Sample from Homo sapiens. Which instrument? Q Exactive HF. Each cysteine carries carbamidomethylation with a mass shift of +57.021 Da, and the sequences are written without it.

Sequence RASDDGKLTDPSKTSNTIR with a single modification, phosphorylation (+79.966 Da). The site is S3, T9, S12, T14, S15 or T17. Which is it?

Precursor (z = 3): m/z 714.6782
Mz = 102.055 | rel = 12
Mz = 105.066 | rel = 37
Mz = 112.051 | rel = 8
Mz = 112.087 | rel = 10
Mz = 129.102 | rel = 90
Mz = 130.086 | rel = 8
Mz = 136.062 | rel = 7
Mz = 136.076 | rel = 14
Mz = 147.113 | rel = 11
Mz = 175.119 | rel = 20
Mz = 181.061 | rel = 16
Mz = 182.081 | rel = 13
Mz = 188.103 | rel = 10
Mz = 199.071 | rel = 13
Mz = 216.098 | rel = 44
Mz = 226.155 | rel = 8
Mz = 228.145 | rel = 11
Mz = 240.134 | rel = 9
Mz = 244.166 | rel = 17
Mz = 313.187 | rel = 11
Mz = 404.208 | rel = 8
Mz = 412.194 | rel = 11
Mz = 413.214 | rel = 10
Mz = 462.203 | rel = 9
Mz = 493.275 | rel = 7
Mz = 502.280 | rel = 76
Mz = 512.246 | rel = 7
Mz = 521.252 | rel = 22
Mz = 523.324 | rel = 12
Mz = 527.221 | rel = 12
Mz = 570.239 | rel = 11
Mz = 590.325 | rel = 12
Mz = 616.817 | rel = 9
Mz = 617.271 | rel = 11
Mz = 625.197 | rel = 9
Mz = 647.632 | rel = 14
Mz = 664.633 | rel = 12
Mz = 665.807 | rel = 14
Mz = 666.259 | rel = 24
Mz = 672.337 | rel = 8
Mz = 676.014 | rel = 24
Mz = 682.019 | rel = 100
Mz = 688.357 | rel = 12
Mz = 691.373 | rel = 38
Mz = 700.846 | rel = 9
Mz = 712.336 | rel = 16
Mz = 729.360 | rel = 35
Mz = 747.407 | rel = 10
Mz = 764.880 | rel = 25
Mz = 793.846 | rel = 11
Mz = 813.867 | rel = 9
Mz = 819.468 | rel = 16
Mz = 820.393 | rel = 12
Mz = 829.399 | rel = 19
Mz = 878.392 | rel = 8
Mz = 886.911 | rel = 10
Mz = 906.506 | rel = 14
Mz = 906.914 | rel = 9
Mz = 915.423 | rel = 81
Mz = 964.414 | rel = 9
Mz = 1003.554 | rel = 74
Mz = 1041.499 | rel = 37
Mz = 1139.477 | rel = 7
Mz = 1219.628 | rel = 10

The ions b8^2+ at 462.203, b5 at 625.197 and y11 at 1219.628 fit S3 and not T9. Putting the modification on S3 matches y9^2+ at 502.280, y8 at 906.506 and y9 at 1003.554; putting it on S12 does not. Fits S3, not T14: y9^2+ at 502.280, y6 at 691.373 and y9 at 1003.554. Answer: S3 (RAS[Phospho]DDGKLTDPSKTSNTIR).

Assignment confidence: 0.99
Assigned peaks:
imm. R-NH3: 112.087
y1: 175.119
internal NT-CO: 188.103
internal NT: 216.098
b2: 228.145
internal PSK: 313.187
internal SKTS: 404.208
b4-H3PO4: 412.194
b8-H3PO4^2+: 413.214
b8^2+: 462.203
y9-H2O^2+: 493.275
y9^2+: 502.280
b10-H3PO4^2+: 521.252
b5-H3PO4: 527.221
b10^2+: 570.239
y5: 590.325
b5: 625.197
parent-H3PO4^3+: 682.019
y6: 691.373
b7-H3PO4: 712.336
y7: 819.468
y8: 906.506
y9: 1003.554
b10-H3PO4: 1041.499
b10: 1139.477
y11: 1219.628